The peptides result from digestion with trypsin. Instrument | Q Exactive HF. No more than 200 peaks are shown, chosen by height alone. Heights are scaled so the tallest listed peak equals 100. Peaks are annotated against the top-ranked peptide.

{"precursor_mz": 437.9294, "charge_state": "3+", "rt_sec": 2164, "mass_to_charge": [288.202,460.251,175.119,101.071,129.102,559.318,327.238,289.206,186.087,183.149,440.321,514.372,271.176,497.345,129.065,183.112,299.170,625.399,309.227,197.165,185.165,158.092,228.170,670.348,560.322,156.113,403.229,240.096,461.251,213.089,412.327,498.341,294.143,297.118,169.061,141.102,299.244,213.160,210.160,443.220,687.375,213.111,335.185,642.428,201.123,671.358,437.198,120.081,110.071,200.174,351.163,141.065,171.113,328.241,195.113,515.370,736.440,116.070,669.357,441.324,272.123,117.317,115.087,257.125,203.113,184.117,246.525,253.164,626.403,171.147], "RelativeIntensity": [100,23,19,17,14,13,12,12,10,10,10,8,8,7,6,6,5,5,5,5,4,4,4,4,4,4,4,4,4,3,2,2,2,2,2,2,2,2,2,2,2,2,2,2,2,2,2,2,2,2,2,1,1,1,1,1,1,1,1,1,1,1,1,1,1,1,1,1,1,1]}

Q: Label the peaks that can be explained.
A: {"175.119": "y1 +R", "288.202": "y2 +L", "403.229": "y3 +D", "460.251": "y4 +G", "559.318": "y5 +V", "687.375": "y6 +Q", "228.170": "b2 +KV", "327.238": "b3 +V", "440.321": "b4 +L", "497.345": "b5 +G", "625.399": "b6 +Q", "158.092": "y1-NH3", "271.176": "y2-NH3", "443.220": "y4-NH3", "670.348": "y6-NH3", "335.185": "y6-H2O 2+", "210.160": "b2-H2O", "309.227": "b3-H2O", "736.440": "b7-NH3", "200.174": "a2", "299.244": "a3", "412.327": "a4", "171.113": "int. LG", "185.165": "int. VL-CO", "186.087": "int. GQ", "213.160": "int. VL", "257.125": "int. QQ", "272.123": "int. VGD", "299.170": "int. LGQ", "101.071": "immonium Q", "289.206": "y2 iso1", "328.241": "b3 iso1", "441.324": "b4 iso1", "461.251": "y4 iso1", "560.322": "y5 iso1", "626.403": "b6 iso1"}

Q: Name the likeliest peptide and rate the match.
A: KVVLGQQVGDLR (high)

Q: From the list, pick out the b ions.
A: b2, b3, b4, b5 and b6.

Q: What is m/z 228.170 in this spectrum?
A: m/z: 228.170 | Ion: b2 | Description: the first 2 residues (KV), charge 1+

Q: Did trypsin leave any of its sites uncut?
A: 1 (after K1).